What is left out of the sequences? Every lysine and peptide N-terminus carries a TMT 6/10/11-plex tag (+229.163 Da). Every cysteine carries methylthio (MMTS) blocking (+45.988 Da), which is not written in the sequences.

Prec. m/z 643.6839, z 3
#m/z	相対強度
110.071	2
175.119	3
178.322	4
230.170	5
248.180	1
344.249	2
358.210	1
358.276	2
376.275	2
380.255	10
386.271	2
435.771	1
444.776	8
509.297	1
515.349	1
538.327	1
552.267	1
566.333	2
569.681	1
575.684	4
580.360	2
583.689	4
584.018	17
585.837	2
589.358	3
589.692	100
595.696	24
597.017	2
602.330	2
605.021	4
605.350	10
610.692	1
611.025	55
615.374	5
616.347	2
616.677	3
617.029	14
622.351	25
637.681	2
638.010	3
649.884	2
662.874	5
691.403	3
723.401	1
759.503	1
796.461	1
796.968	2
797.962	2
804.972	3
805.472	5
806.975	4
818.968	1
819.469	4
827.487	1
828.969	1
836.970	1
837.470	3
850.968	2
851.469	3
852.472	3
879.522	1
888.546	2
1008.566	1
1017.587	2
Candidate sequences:
- RM(ox)S(ph)LVEEGAVKR: very strong, 99%
Matched intensity: 34% | Bonds covered: 6 of 11 | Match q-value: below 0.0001 | Observed mass: 1928.030 Da
Identified fragments: 175.119 = y1, 230.170 = intact tag, 358.210 = b4-98^2+, 358.276 = a1, 380.255 = y5^2+, 386.271 = b1, 435.771 = y6-18^2+, 444.776 = y6^2+, 509.297 = y7^2+, 515.349 = y2-17, 602.330 = b3-98, 611.025 = p-98^3+, 615.374 = y9^2+, 622.351 = p-64^3+, 637.681 = p-18^3+, 638.010 = p-17^3+, 649.884 = y10-98^2+, 723.401 = y11-98^2+, 759.503 = y5, 888.546 = y6, 1017.587 = y7

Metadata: Taxonomy: Mus musculus. Proteins were proteolysed with trypsin. MS instrument: Orbitrap Fusion Lumos.